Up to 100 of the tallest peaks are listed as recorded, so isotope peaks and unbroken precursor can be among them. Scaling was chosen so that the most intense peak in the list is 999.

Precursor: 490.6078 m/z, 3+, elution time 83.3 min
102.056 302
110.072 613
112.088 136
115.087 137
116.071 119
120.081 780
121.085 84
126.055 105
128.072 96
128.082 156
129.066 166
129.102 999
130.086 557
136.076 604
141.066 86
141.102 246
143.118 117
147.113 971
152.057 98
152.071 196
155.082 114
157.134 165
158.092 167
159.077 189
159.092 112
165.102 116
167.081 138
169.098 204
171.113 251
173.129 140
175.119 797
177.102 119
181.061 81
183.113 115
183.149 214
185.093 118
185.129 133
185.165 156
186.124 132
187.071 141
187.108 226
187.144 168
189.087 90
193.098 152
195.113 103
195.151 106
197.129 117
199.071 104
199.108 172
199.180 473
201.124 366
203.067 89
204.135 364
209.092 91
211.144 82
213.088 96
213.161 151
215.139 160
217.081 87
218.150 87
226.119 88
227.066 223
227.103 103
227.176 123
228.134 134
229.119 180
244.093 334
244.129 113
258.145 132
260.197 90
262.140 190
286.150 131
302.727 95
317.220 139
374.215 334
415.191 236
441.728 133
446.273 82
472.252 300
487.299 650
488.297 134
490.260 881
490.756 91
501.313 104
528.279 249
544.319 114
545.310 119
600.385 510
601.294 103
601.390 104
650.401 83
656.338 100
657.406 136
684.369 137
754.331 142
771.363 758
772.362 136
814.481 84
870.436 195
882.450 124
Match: REELQN[Deamidated]VIIAQR
Posterior probability: 0.99
Competing matches: none
PTMs: deamidation on N6; Calculated monoisotopic mass: 1468.7998 Da; Precursor error: +1.2 ppm; Bonds covered: 9 of 11; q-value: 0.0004; Protein: Large ribosomal subunit protein eL36 (rpl-36, P49181); Residues: 89-100
Peak labels: 102.06 imm. E | 112.09 imm. R-NH3 | 158.09 y1-NH3 | 175.12 y1 | 286.15 b2 | 374.22 y3 | 415.19 b3 | 487.30 y4 | 528.28 b4 | 600.39 y5 | 601.39 y5 M+1 | 656.34 b5 | 754.33 b6-NH3 | 771.36 b6 | 772.36 b6 M+1 | 814.48 y7 | 870.44 b7

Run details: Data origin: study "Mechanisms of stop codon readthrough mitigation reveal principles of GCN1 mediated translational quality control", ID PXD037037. Organisms in this study: Caenorhabditis elegans and Homo sapiens. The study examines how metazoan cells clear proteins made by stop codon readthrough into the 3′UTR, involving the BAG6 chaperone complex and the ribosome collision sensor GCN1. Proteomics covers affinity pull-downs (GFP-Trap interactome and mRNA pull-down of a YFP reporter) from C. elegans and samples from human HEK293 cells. The protease used was trypsin. Mass spectrometer Q Exactive HF, fragmentation HCD.